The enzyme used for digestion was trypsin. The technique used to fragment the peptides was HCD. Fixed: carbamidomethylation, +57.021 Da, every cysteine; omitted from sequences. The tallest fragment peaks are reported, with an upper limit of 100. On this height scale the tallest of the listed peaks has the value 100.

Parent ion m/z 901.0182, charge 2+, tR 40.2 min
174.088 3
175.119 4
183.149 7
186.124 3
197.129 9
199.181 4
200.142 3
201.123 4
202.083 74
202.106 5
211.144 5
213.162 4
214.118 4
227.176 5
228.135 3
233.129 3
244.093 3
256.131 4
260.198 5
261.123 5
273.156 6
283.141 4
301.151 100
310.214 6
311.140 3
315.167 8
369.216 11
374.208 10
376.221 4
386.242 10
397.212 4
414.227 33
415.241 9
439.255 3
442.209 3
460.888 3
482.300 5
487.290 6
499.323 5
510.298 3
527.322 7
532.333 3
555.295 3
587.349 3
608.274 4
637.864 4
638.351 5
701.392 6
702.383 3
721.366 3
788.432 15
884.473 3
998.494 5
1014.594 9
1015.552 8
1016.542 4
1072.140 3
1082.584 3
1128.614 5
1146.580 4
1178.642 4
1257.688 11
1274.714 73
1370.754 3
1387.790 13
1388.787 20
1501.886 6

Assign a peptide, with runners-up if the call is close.
SNVILPYLLSNNNVIK
How sure: 0.99

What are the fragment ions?
b3	301.151
b2	202.083
y11	1274.714
b4	414.227
y12 M+1	1388.787
y7	788.432
y12	1387.790
y11-NH3	1257.688
a4	386.242
int LPY	374.208
y9	1014.594
int LSN	315.167
int LP-CO	183.149
b5	527.322
y6	701.392
a3	273.156
int ILPY	487.290
y2	260.198
int LP	211.144
int PY	261.123
int IL	227.176
a5	499.323
int VI	213.162
y11++	637.864
b3-H2O	283.141
b4-NH3	397.212
int IL-CO	199.181
int NV	214.118
int LS	201.123
y8-NH3	884.473
y12-NH3	1370.754
b5-NH3	510.298
int PY-CO	233.129
y5	587.349
int NV-CO	186.124
a2	174.088

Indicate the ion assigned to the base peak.
m/z 301.151 is b3: the first 3 residues (SNV), charge 1+.

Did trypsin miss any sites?
No, none.